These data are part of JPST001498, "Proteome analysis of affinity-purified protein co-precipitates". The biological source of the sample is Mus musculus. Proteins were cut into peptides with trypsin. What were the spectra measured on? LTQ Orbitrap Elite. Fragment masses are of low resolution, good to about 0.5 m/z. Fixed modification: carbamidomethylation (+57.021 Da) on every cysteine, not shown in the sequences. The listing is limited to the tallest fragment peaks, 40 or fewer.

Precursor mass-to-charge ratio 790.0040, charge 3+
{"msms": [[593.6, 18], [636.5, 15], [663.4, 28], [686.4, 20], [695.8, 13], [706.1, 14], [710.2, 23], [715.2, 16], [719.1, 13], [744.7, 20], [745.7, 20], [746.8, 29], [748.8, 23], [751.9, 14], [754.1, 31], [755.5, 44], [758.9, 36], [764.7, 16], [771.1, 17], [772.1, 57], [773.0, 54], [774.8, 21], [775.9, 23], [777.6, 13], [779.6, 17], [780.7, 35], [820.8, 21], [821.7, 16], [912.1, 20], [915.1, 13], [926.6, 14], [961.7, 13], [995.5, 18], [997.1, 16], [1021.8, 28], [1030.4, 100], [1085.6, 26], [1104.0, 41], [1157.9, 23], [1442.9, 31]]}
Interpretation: GGSSSGGGYGSGGGGSSSVKGSSGEAFGS - possible
Assigned peaks:
663.4 b18-18^2 or y15-18^2
710.2 b9
997.1 y24^2
926.6 y10